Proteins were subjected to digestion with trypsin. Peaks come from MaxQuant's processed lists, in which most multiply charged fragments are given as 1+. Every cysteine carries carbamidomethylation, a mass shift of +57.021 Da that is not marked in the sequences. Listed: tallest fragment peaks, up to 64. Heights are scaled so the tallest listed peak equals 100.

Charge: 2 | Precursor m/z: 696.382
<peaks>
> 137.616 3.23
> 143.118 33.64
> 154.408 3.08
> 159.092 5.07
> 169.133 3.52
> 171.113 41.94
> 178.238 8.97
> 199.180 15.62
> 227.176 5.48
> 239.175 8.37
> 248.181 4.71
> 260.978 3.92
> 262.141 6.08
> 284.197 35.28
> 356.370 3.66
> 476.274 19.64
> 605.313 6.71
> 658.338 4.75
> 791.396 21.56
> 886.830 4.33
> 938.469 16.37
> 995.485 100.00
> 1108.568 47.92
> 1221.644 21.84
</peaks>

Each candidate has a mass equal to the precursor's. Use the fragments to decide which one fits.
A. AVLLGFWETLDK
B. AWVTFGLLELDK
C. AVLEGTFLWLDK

Option A, AVLLGFWETLDK. Totals of matched b and y ions: 10 for A, 2 for B and 5 for C.

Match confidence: 99%
Annotated peaks: 262.141 = y2; 476.274 = y4; 605.313 = y5; 791.396 = y6; 938.469 = y7; 995.485 = y8; 1108.568 = y9; 1221.644 = y10; 171.113 = b2; 284.197 = b3; 143.118 = a2; 199.180 = internal LL-CO; 227.176 = internal LL; 159.092 = immonium W